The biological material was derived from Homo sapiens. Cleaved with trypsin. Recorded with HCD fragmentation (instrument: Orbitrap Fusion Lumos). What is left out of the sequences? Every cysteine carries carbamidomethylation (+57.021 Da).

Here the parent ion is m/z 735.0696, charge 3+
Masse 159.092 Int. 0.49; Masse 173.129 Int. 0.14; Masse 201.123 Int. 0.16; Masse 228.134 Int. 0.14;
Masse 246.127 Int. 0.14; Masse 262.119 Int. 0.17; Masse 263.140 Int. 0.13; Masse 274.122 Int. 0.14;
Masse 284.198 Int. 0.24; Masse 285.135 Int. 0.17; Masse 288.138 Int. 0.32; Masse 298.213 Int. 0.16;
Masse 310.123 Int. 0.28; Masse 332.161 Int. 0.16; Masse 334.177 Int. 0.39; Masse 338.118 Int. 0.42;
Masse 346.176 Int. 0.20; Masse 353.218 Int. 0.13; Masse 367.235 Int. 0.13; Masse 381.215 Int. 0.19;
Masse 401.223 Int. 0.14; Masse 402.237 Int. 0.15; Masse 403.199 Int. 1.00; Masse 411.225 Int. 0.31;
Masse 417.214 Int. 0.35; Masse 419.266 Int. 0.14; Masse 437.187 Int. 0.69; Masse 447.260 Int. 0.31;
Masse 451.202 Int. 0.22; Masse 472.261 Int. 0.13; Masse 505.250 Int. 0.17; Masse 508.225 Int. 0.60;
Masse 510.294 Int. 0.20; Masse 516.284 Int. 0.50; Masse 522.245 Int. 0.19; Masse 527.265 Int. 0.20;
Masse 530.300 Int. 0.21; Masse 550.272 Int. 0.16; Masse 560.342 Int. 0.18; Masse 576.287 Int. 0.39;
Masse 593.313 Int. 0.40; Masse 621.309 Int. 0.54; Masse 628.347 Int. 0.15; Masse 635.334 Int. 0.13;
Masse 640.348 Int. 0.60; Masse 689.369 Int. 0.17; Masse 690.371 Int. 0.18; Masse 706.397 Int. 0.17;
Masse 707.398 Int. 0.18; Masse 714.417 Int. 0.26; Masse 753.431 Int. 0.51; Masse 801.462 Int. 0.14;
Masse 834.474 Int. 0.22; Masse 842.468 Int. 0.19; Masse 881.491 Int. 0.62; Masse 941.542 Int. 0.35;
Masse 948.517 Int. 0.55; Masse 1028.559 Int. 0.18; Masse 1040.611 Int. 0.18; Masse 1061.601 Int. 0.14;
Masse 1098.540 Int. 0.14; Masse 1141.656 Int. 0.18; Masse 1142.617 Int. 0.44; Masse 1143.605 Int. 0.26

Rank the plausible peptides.
HFLELLQFNINVPASVYAK - high

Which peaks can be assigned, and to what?
201.123 [y2-NH3], 285.135 [b2], 334.177 [internal VYA], 381.215 [y3], 527.265 [b4], 628.347 [b10^2], 640.348 [b5], 753.431 [b6], 834.474 [y8], 881.491 [b7], 948.517 [y9], 1028.559 [b8], 1061.601 [y10]

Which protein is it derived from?
Cyclin-Y-like protein 1 (CCNYL1, Q8N7R7), residues 275 to 293.

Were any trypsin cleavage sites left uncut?
No site was missed.